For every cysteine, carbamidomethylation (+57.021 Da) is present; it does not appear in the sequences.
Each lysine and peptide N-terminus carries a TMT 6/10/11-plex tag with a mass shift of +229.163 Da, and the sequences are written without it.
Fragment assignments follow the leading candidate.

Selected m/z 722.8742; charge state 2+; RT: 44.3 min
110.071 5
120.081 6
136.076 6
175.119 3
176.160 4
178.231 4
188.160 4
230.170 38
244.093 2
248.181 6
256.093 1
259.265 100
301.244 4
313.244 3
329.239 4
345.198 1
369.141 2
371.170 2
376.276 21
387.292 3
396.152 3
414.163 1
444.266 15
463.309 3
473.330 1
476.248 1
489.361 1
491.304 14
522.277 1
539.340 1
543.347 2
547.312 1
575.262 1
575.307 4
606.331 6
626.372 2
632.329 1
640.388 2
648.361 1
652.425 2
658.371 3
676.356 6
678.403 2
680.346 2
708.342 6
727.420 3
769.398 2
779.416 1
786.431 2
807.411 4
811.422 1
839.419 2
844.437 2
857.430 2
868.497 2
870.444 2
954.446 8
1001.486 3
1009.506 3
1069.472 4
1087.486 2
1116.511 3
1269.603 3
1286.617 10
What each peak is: y1 = 376.28 | y2 = 491.30 | y3 = 606.33 | y4 = 769.40 | y5 = 870.44 | y6 = 1001.49 | y7 = 1116.51 | b1 = 329.24 | b2 = 444.27 | b3 = 575.31 | b4 = 676.36 | b5 = 839.42 | b6 = 954.45 | b7 = 1069.47 | a1 = 301.24 | a3 = 547.31 | a4 = 648.36 | a5 = 811.42 | Imm-Y = 136.08 | whole tag = 230.17
Top hit: VDMTYN(deam)DK (prob. 99%)
Modifications: deamidation on N6
Formula: C57[13C]8H103N11[15N]2O21S
Mass error: +1.2 ppm
Backbone bonds with an ion: 7 of 7
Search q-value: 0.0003
Species: Bacillus subtilis

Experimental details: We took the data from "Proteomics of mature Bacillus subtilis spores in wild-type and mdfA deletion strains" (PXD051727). Sample source (organism): Bacillus subtilis PY79. Conditions of this sample: strain: PY79; material: mature spores; extract: high pH reversed-phase peptide fraction; fraction: 2. Protease used: trypsin. Recorded on Orbitrap Fusion.